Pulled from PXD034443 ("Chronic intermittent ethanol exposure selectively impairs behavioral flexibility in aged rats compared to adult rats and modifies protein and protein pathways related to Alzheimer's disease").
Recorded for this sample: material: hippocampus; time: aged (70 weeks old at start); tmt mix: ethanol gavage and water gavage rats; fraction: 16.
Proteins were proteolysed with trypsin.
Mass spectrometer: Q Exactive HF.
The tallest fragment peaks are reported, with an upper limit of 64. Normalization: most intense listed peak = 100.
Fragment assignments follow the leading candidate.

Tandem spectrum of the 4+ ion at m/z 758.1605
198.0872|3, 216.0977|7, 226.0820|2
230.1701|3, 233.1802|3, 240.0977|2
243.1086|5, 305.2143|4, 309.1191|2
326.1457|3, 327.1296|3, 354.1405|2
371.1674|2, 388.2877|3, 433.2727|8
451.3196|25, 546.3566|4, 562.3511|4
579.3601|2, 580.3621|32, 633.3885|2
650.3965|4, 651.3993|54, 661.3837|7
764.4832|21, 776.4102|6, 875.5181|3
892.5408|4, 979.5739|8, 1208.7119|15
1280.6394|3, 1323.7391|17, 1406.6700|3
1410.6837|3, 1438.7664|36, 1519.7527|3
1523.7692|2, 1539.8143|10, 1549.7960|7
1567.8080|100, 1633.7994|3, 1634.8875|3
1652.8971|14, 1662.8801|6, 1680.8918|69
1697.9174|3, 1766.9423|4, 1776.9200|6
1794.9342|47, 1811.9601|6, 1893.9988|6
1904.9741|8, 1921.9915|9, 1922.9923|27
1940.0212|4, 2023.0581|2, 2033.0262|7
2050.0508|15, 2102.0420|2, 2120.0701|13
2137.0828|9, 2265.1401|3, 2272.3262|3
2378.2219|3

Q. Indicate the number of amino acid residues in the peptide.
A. A total of 18 residues.

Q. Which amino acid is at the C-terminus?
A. K (lysine).

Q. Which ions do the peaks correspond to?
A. 451.3196 -> y1; 580.3621 -> y2; 651.3993 -> y3; 764.4832 -> y4; 892.5408 -> y5; 979.5739 -> y6; 433.2727 -> b1; 546.3566 -> b2; 661.3837 -> b3; 776.4102 -> b4; 1208.7119 -> b5; 1323.7391 -> b6; 1438.7664 -> b7; 1567.8080 -> b8; 1680.8918 -> b9; 1794.9342 -> b10; 1922.9923 -> b11; 562.3511 -> y2-H2O; 875.5181 -> y5-NH3; 1549.7960 -> b8-H2O; 1662.8801 -> b9-H2O; 1776.9200 -> b10-H2O; 1904.9741 -> b11-H2O; 2033.0262 -> b12-H2O; 2120.0701 -> b13-H2O; 633.3885 -> a3; 1539.8143 -> a8; 1652.8971 -> a9; 1766.9423 -> a10; 198.0872 -> internal QS-H2O; 216.0977 -> internal QS; 243.1086 -> internal NQ; 371.1674 -> internal NQQ; 305.2143 -> tag ion

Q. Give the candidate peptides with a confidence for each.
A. (tmtpro)-QLDDK(tmtpro)DDEINQQSQLAEK(tmtpro)
P(correct): 99%

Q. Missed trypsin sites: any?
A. 1, on the C-terminal side of K5.